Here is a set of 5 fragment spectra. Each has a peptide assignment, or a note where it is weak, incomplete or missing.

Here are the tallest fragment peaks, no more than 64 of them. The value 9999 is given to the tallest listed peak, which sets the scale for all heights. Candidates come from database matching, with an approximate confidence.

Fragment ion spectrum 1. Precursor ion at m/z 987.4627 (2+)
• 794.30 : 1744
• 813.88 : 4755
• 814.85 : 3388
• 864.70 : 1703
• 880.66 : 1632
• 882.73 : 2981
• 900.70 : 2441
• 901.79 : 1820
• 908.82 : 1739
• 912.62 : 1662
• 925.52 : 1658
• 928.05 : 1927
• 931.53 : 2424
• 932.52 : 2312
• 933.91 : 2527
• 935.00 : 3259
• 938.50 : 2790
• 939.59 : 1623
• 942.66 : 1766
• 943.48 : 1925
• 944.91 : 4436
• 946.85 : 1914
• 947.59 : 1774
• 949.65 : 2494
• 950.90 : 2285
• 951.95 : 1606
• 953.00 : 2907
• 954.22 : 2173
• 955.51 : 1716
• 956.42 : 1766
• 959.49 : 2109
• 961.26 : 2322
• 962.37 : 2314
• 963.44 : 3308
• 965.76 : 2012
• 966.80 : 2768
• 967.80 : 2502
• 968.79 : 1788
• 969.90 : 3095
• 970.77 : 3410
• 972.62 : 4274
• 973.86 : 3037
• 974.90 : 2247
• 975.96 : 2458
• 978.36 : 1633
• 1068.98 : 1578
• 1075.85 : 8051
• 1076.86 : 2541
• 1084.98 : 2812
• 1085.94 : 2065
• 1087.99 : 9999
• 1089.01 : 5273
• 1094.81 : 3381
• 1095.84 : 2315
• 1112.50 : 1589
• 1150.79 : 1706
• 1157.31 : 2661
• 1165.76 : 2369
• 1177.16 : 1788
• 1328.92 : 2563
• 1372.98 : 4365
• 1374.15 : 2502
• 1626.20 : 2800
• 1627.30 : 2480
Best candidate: TSNEDVYAVGDIATFPM(+15.99)K 60%; else other 40%
Fragment ions:
• 794.30 : 1744 "?"
• 813.88 : 4755 "?"
• 814.85 : 3388 "?"
• 864.70 : 1703 "?"
• 880.66 : 1632 "b8"
• 882.73 : 2981 "?"
• 900.70 : 2441 "?"
• 901.79 : 1820 "?"
• 908.82 : 1739 "?"
• 912.62 : 1662 "?"
• 925.52 : 1658 "?"
• 928.05 : 1927 "?"
• 931.53 : 2424 "?"
• 932.52 : 2312 "?"
• 933.91 : 2527 "?"
• 935.00 : 3259 "?"
• 938.50 : 2790 "y8"
• 939.59 : 1623 "y8 M+1"
• 942.66 : 1766 "?"
• 943.48 : 1925 "?"
• 944.91 : 4436 "?"
• 946.85 : 1914 "?"
• 947.59 : 1774 "?"
• 949.65 : 2494 "?"
• 950.90 : 2285 "?"
• 951.95 : 1606 "?"
• 953.00 : 2907 "?"
• 954.22 : 2173 "?"
• 955.51 : 1716 "?"
• 956.42 : 1766 "?"
• 959.49 : 2109 "?"
• 961.26 : 2322 "?"
• 962.37 : 2314 "?"
• 963.44 : 3308 "?"
• 965.76 : 2012 "?"
• 966.80 : 2768 "?"
• 967.80 : 2502 "?"
• 968.79 : 1788 "?"
• 969.90 : 3095 "?"
• 970.77 : 3410 "?"
• 972.62 : 4274 "?"
• 973.86 : 3037 "?"
• 974.90 : 2247 "?"
• 975.96 : 2458 "?"
• 978.36 : 1633 "?"
• 1068.98 : 1578 "?"
• 1075.85 : 8051 "?"
• 1076.86 : 2541 "?"
• 1084.98 : 2812 "?"
• 1085.94 : 2065 "?"
• 1087.99 : 9999 "?"
• 1089.01 : 5273 "?"
• 1094.81 : 3381 "y10"
• 1095.84 : 2315 "y10 M+1"
• 1112.50 : 1589 "?"
• 1150.79 : 1706 "?"
• 1157.31 : 2661 "?"
• 1165.76 : 2369 "y11"
• 1177.16 : 1788 "?"
• 1328.92 : 2563 "y12"
• 1372.98 : 4365 "?"
• 1374.15 : 2502 "?"
• 1626.20 : 2800 "?"
• 1627.30 : 2480 "?"

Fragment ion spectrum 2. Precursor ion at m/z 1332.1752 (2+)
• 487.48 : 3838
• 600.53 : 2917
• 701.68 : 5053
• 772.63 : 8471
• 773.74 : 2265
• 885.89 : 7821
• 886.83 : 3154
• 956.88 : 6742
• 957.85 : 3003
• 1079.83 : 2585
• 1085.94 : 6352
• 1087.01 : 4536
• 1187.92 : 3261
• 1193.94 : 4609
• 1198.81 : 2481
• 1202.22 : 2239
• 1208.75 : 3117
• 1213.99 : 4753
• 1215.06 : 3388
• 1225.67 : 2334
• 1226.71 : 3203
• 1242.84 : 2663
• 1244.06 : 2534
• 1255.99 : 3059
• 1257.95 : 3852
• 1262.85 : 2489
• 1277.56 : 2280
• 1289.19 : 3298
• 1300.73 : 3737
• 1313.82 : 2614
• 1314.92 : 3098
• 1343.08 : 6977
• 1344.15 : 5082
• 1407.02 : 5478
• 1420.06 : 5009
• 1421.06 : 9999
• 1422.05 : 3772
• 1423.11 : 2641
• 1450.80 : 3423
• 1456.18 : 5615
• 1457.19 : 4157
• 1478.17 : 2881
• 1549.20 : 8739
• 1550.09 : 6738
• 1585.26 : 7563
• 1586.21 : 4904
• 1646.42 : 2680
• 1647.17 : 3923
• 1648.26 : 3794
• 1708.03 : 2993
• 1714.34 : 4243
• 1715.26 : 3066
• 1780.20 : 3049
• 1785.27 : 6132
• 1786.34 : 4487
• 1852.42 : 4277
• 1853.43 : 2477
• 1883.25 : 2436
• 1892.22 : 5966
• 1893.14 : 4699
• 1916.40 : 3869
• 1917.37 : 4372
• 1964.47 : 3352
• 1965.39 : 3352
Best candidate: GGYPLM(+15.99)IMAEEIEQEALATLVVNR 75%; else GGYPLMIM(+15.99)AEEIEQEALATLVVNR 25%
Same sequence; the site is what is uncertain.
Fragment ions, assuming the first:
• 487.48 : 3838 "y4"
• 600.53 : 2917 "y5"
• 701.68 : 5053 "y6"
• 772.63 : 8471 "y7"
• 773.74 : 2265 "y7 M+1"
• 885.89 : 7821 "y8"
• 886.83 : 3154 "y8 M+1"
• 956.88 : 6742 "y9"
• 957.85 : 3003 "y9 M+1"
• 1079.83 : 2585 "b10"
• 1085.94 : 6352 "y10"
• 1087.01 : 4536 "y10 M+1"
• 1187.92 : 3261 "?"
• 1193.94 : 4609 "y21²⁺"
• 1198.81 : 2481 "?"
• 1202.22 : 2239 "?"
• 1208.75 : 3117 "b11"
• 1213.99 : 4753 "y11"
• 1215.06 : 3388 "y11 M+1"
• 1225.67 : 2334 "?"
• 1226.71 : 3203 "?"
• 1242.84 : 2663 "?"
• 1244.06 : 2534 "?"
• 1255.99 : 3059 "?"
• 1257.95 : 3852 "?"
• 1262.85 : 2489 "?"
• 1277.56 : 2280 "?"
• 1289.19 : 3298 "?"
• 1300.73 : 3737 "?"
• 1313.82 : 2614 "?"
• 1314.92 : 3098 "?"
• 1343.08 : 6977 "y12"
• 1344.15 : 5082 "y12 M+1"
• 1407.02 : 5478 "?"
• 1420.06 : 5009 "?"
• 1421.06 : 9999 "?"
• 1422.05 : 3772 "?"
• 1423.11 : 2641 "?"
• 1450.80 : 3423 "?"
• 1456.18 : 5615 "y13"
• 1457.19 : 4157 "y13 M+1"
• 1478.17 : 2881 "?"
• 1549.20 : 8739 "?"
• 1550.09 : 6738 "?"
• 1585.26 : 7563 "y14"
• 1586.21 : 4904 "y14 M+1"
• 1646.42 : 2680 "?"
• 1647.17 : 3923 "?"
• 1648.26 : 3794 "?"
• 1708.03 : 2993 "b15"
• 1714.34 : 4243 "y15"
• 1715.26 : 3066 "y15 M+1"
• 1780.20 : 3049 "?"
• 1785.27 : 6132 "y16"
• 1786.34 : 4487 "y16 M+1"
• 1852.42 : 4277 "?"
• 1853.43 : 2477 "?"
• 1883.25 : 2436 "?"
• 1892.22 : 5966 "b17"
• 1893.14 : 4699 "b17 M+1"
• 1916.40 : 3869 "y17"
• 1917.37 : 4372 "y17 M+1"
• 1964.47 : 3352 "?"
• 1965.39 : 3352 "?"

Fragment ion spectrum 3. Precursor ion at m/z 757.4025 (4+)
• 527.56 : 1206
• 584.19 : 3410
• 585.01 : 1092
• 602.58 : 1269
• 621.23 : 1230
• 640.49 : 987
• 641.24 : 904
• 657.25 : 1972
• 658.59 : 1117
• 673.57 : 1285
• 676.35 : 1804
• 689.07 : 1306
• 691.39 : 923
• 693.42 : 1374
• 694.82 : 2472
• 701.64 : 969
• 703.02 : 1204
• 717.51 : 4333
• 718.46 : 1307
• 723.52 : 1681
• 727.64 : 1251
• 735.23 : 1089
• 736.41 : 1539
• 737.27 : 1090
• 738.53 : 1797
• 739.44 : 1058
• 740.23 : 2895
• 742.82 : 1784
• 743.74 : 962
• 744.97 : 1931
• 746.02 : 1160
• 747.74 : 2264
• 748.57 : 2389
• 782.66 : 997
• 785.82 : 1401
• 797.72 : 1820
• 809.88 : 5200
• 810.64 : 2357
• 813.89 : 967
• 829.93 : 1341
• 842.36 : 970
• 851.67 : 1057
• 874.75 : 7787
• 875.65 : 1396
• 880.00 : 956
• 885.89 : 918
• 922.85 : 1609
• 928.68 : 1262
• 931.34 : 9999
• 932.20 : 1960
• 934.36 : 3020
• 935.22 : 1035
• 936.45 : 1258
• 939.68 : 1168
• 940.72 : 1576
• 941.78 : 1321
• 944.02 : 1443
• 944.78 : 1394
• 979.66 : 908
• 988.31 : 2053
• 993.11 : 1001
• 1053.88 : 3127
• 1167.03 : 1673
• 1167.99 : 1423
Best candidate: LLFEVAPLGLLIENAGGFSSDGHQSVLDK 90%
Fragment ions:
• 527.56 : 1206 "?"
• 584.19 : 3410 "?"
• 585.01 : 1092 "?"
• 602.58 : 1269 "b5"
• 621.23 : 1230 "?"
• 640.49 : 987 "?"
• 641.24 : 904 "?"
• 657.25 : 1972 "?"
• 658.59 : 1117 "?"
• 673.57 : 1285 "b6"
• 676.35 : 1804 "?"
• 689.07 : 1306 "?"
• 691.39 : 923 "?"
• 693.42 : 1374 "?"
• 694.82 : 2472 "?"
• 701.64 : 969 "?"
• 703.02 : 1204 "?"
• 717.51 : 4333 "y14²⁺"
• 718.46 : 1307 "?"
• 723.52 : 1681 "?"
• 727.64 : 1251 "?"
• 735.23 : 1089 "?"
• 736.41 : 1539 "?"
• 737.27 : 1090 "?"
• 738.53 : 1797 "?"
• 739.44 : 1058 "?"
• 740.23 : 2895 "?"
• 742.82 : 1784 "?"
• 743.74 : 962 "?"
• 744.97 : 1931 "?"
• 746.02 : 1160 "?"
• 747.74 : 2264 "?"
• 748.57 : 2389 "?"
• 782.66 : 997 "?"
• 785.82 : 1401 "?"
• 797.72 : 1820 "b15²⁺"
• 809.88 : 5200 "y16²⁺"
• 810.64 : 2357 "?"
• 813.89 : 967 "?"
• 829.93 : 1341 "?"
• 842.36 : 970 "?"
• 851.67 : 1057 "?"
• 874.75 : 7787 "y17²⁺"
• 875.65 : 1396 "?"
• 880.00 : 956 "?"
• 885.89 : 918 "?"
• 922.85 : 1609 "?"
• 928.68 : 1262 "?"
• 931.34 : 9999 "y18²⁺"
• 932.20 : 1960 "?"
• 934.36 : 3020 "y27³⁺"
• 935.22 : 1035 "?"
• 936.45 : 1258 "?"
• 939.68 : 1168 "?"
• 940.72 : 1576 "b9"
• 941.78 : 1321 "?"
• 944.02 : 1443 "?"
• 944.78 : 1394 "?"
• 979.66 : 908 "?"
• 988.31 : 2053 "?"
• 993.11 : 1001 "?"
• 1053.88 : 3127 "b10"
• 1167.03 : 1673 "b11"
• 1167.99 : 1423 "b11 M+1"

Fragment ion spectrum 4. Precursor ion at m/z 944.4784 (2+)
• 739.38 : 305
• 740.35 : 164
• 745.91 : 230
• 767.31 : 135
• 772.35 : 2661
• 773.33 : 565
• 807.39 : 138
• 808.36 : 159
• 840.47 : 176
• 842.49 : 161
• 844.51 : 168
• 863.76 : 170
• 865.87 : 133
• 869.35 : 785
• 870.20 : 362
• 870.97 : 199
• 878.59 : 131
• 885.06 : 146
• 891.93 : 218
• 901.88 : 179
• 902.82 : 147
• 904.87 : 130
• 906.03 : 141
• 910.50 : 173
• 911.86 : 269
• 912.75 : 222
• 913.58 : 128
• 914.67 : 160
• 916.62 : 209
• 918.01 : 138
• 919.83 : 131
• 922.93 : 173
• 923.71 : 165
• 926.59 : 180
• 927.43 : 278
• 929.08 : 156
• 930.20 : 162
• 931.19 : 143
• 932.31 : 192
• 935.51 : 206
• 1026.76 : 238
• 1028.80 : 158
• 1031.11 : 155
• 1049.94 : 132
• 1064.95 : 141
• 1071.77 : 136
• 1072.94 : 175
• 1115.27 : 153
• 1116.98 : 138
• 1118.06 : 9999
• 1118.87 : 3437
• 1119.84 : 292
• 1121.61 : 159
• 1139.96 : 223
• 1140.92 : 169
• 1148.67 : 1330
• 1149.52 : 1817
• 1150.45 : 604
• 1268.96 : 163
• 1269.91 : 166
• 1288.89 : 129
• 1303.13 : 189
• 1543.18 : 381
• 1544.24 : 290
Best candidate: GTVASGFELDAEGHVTAVK 90%
Fragment ions:
• 739.38 : 305 "?"
• 740.35 : 164 "?"
• 745.91 : 230 "?"
• 767.31 : 135 "?"
• 772.35 : 2661 "?"
• 773.33 : 565 "?"
• 807.39 : 138 "?"
• 808.36 : 159 "?"
• 840.47 : 176 "?"
• 842.49 : 161 "?"
• 844.51 : 168 "?"
• 863.76 : 170 "?"
• 865.87 : 133 "?"
• 869.35 : 785 "?"
• 870.20 : 362 "?"
• 870.97 : 199 "?"
• 878.59 : 131 "?"
• 885.06 : 146 "?"
• 891.93 : 218 "?"
• 901.88 : 179 "?"
• 902.82 : 147 "?"
• 904.87 : 130 "?"
• 906.03 : 141 "?"
• 910.50 : 173 "?"
• 911.86 : 269 "y9"
• 912.75 : 222 "?"
• 913.58 : 128 "?"
• 914.67 : 160 "?"
• 916.62 : 209 "?"
• 918.01 : 138 "?"
• 919.83 : 131 "?"
• 922.93 : 173 "?"
• 923.71 : 165 "?"
• 926.59 : 180 "?"
• 927.43 : 278 "?"
• 929.08 : 156 "?"
• 930.20 : 162 "?"
• 931.19 : 143 "?"
• 932.31 : 192 "?"
• 935.51 : 206 "?"
• 1026.76 : 238 "y10"
• 1028.80 : 158 "?"
• 1031.11 : 155 "?"
• 1049.94 : 132 "?"
• 1064.95 : 141 "?"
• 1071.77 : 136 "?"
• 1072.94 : 175 "?"
• 1115.27 : 153 "?"
• 1116.98 : 138 "?"
• 1118.06 : 9999 "?"
• 1118.87 : 3437 "?"
• 1119.84 : 292 "?"
• 1121.61 : 159 "?"
• 1139.96 : 223 "y11"
• 1140.92 : 169 "y11 M+1"
• 1148.67 : 1330 "?"
• 1149.52 : 1817 "?"
• 1150.45 : 604 "?"
• 1268.96 : 163 "?"
• 1269.91 : 166 "?"
• 1288.89 : 129 "?"
• 1303.13 : 189 "?"
• 1543.18 : 381 "y15-NH3"
• 1544.24 : 290 "y15-NH3 M+1"

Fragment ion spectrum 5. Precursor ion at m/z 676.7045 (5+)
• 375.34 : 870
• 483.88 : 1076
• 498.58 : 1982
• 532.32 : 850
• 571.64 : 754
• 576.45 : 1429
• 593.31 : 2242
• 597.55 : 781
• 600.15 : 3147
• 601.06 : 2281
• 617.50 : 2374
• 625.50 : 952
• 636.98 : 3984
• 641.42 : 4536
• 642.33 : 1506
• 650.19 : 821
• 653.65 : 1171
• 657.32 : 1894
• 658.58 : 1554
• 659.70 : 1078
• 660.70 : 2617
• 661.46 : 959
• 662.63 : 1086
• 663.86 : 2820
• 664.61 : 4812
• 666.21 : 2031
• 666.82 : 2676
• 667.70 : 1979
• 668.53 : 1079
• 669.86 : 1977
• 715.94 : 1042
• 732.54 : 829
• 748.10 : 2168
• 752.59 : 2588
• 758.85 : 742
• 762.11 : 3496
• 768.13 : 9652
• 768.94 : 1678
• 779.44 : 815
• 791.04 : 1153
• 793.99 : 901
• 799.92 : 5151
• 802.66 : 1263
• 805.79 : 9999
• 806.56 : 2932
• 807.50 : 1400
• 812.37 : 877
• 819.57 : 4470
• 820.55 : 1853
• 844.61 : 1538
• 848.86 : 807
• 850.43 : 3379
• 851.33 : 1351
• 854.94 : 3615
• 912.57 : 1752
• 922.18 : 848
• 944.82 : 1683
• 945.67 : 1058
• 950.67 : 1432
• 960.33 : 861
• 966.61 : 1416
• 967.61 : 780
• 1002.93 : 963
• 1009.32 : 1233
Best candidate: HEAGHNWGSSHYEGGGRPEGPTIM(+15.99)SDNQLSR 90%
Fragment ions:
• 375.34 : 870 "y3"
• 483.88 : 1076 "?"
• 498.58 : 1982 "?"
• 532.32 : 850 "b5 or b10²⁺"
• 571.64 : 754 "?"
• 576.45 : 1429 "?"
• 593.31 : 2242 "?"
• 597.55 : 781 "?"
• 600.15 : 3147 "?"
• 601.06 : 2281 "?"
• 617.50 : 2374 "y5"
• 625.50 : 952 "?"
• 636.98 : 3984 "?"
• 641.42 : 4536 "?"
• 642.33 : 1506 "?"
• 650.19 : 821 "?"
• 653.65 : 1171 "?"
• 657.32 : 1894 "?"
• 658.58 : 1554 "?"
• 659.70 : 1078 "?"
• 660.70 : 2617 "?"
• 661.46 : 959 "?"
• 662.63 : 1086 "?"
• 663.86 : 2820 "?"
• 664.61 : 4812 "?"
• 666.21 : 2031 "?"
• 666.82 : 2676 "?"
• 667.70 : 1979 "?"
• 668.53 : 1079 "?"
• 669.86 : 1977 "?"
• 715.94 : 1042 "?"
• 732.54 : 829 "y6 or y13²⁺"
• 748.10 : 2168 "?"
• 752.59 : 2588 "?"
• 758.85 : 742 "?"
• 762.11 : 3496 "?"
• 768.13 : 9652 "?"
• 768.94 : 1678 "?"
• 779.44 : 815 "?"
• 791.04 : 1153 "?"
• 793.99 : 901 "?"
• 799.92 : 5151 "?"
• 802.66 : 1263 "?"
• 805.79 : 9999 "b23³⁺"
• 806.56 : 2932 "?"
• 807.50 : 1400 "?"
• 812.37 : 877 "?"
• 819.57 : 4470 "y7"
• 820.55 : 1853 "y7 M+1"
• 844.61 : 1538 "?"
• 848.86 : 807 "?"
• 850.43 : 3379 "?"
• 851.33 : 1351 "?"
• 854.94 : 3615 "?"
• 912.57 : 1752 "?"
• 922.18 : 848 "?"
• 944.82 : 1683 "?"
• 945.67 : 1058 "?"
• 950.67 : 1432 "?"
• 960.33 : 861 "?"
• 966.61 : 1416 "y8"
• 967.61 : 780 "y8 M+1"
• 1002.93 : 963 "?"
• 1009.32 : 1233 "?"

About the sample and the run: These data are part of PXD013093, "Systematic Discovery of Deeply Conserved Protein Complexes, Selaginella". Species sampled: Selaginella moellendorffii. Enzymatic digestion was performed using trypsin. The peptides were measured on Orbitrap Fusion Lumos. Expect fragment mass errors of up to 0.5 m/z.